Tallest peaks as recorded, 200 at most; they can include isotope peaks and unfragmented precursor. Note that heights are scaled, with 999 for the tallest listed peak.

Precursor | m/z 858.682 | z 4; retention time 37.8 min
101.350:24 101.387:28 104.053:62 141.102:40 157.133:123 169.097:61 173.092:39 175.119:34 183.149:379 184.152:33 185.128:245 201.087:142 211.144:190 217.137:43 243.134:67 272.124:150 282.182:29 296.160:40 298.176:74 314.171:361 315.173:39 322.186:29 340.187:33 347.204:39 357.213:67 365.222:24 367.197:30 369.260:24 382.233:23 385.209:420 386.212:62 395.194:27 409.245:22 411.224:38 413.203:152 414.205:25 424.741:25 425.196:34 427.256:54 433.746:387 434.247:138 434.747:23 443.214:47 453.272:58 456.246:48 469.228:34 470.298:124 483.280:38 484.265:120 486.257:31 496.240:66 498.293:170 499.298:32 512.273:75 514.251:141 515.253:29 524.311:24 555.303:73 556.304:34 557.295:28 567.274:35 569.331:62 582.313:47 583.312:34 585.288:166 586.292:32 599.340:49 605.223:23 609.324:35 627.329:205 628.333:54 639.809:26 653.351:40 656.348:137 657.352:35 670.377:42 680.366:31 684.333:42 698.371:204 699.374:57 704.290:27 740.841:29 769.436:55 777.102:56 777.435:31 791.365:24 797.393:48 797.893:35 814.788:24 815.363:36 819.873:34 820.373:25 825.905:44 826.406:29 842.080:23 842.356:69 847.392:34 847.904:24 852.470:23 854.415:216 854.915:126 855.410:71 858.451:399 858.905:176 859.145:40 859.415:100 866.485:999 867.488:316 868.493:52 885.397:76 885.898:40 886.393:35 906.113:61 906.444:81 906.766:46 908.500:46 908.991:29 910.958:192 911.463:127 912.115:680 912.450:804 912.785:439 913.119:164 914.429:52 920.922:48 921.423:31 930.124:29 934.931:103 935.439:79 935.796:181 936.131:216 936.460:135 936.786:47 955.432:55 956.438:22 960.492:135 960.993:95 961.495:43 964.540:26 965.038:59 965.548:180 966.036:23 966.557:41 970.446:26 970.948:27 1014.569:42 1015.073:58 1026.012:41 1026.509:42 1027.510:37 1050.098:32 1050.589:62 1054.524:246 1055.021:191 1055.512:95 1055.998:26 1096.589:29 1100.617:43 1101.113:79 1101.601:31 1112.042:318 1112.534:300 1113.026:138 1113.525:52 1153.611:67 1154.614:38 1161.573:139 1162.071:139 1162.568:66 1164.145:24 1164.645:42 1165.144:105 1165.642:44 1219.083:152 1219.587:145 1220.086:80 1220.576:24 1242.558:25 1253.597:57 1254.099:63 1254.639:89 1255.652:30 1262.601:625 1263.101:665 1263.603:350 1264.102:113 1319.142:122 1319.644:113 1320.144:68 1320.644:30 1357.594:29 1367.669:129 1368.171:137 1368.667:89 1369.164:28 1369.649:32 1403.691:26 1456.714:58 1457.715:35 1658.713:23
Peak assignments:
175.119  y1
347.204  y3
484.265  y4
555.303  y5
656.348  y6
769.436  y7
866.485  y8
433.746  y8^2
965.548  y9
483.280  y9^2
1096.589  y10
1153.611  y11
1456.714  y14
797.393  y15^2
825.905  y16^2
854.415  y17^2
910.958  y18^2
960.492  y19^2
1026.012  y20^2
1054.524  y21^2
1112.042  y22^2
1161.573  y23^2
1219.083  y24^2
1262.601  y25^2
1319.142  y26^2
1367.669  y27^2
912.115  y27^3
935.796  y28^3
185.128  b2
314.171  b3
385.209  b4
498.293  b5
627.329  b6
698.371  b7
908.500  b9
424.741  y8-H2O^2
1253.597  y25-H2O^2
296.160  b3-H2O
367.197  b4-H2O
609.324  b6-H2O
680.366  b7-H2O
157.133  a2
357.213  a4
470.298  a5
599.340  a6
670.377  a7
141.102  internal AP-CO
169.097  internal AP
173.092  internal TA
183.149  internal PI-CO
201.087  internal AE
211.144  internal PI
243.134  internal LE
272.124  internal AEA
282.182  internal API
298.176  internal PIS
411.224  internal LEAP
413.203  internal PISD
443.214  internal EALE
512.273  internal PISDV
104.053  imm M
184.152  internal PI-CO+i
315.173  b3+i
386.212  b4+i
414.205  internal PISD+i
434.247  y8^2+i
434.747  y8^2+2i
499.298  b5+i
556.304  y5+i
628.333  b6+i
657.352  y6+i
699.374  b7+i
797.893  y15^2+i
826.406  y16^2+i
854.915  y17^2+i
855.410  y17^2+2i
867.488  y8+i
868.493  y8+2i
911.463  y18^2+i
912.450  y27^3+i
912.785  y27^3+2i
913.119  y27^3+3i
936.131  y28^3+i
936.460  y28^3+2i
936.786  y28^3+3i
960.993  y19^2+i
961.495  y19^2+2i
966.557  y9+i
1026.509  y20^2+i
1055.021  y21^2+i
1112.534  y22^2+i
1113.026  y22^2+2i
1113.525  y22^2+3i
1154.614  y11+i
1162.071  y23^2+i
1162.568  y23^2+2i
1219.587  y24^2+i
1220.086  y24^2+2i
1254.099  y25-H2O^2+i
1263.101  y25^2+i
1263.603  y25^2+2i
1264.102  y25^2+3i
1319.644  y26^2+i
1320.144  y26^2+2i
1320.644  y26^2+3i
1368.171  y27^2+i
1368.667  y27^2+2i
1369.164  y27^2+3i
1457.715  y14+i
Proposed peptide: LAEALEAPISDVDGMVIGGHSDTGMVPLTAHATR [high]
Molecular formula: C146H239N41O50S2
Protein match: Malate dehydrogenase (mdh, F0RGC3)
Location: 156-189

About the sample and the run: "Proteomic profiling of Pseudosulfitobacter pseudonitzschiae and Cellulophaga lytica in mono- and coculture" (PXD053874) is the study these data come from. Species in the dataset: Cellulophaga lytica and Pseudosulfitobacter pseudonitzschiae. Sample conditions: material: cells from agar colonies; medium: RMAR agar (1.2% agar). Protease for the digest: trypsin. MS/MS on Orbitrap Exploris 480, fragmentation by HCD.